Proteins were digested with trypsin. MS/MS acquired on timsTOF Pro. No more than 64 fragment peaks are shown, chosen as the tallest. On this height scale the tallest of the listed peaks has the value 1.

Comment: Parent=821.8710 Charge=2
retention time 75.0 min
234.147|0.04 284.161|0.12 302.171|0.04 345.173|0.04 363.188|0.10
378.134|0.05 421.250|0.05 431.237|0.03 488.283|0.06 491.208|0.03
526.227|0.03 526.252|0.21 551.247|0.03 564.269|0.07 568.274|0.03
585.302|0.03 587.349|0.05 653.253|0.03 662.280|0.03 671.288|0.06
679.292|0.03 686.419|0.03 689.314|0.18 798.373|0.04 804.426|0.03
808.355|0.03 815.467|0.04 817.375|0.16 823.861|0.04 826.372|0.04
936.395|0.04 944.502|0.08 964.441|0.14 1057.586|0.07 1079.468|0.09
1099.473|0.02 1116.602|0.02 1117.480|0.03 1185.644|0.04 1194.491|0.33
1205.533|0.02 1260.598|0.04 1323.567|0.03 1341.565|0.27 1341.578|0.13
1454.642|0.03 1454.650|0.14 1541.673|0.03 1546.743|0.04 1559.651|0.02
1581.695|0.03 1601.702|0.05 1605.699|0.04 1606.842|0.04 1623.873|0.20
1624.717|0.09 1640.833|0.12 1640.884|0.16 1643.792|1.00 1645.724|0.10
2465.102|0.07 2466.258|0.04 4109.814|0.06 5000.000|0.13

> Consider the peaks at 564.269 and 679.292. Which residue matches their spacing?
Observed difference: 115.023. Matching residue: aspartate (D). Residue mass: 115.027.

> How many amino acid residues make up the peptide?
The peptide is 13 residues long.

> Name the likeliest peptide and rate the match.
TSIFDDFQYYESK
Posterior probability: 0.99

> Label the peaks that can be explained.
y2+ 234.147 | y3+ 363.188 | y4+ 526.252 | y5+ 689.314 | y6+ 817.375 | y7+ 964.441 | y8+ 1079.468 | y9+ 1194.491 | y10+ 1341.565 | y10++ 671.288 | y11+ 1454.650 | y12+ 1541.673 | b3+ 302.171 | b5+ 564.269 | b6+ 679.292 | b9+ 1117.480 | y3-H2O+ 345.173 | y10-H2O++ 662.280 | b3-H2O+ 284.161 | b7-H2O+ 808.355 | b9-H2O+ 1099.473

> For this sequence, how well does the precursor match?
The deviation from the calculated m/z of 821.8672 is +4.6 ppm.

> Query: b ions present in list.
b3, b5, b6 and b9.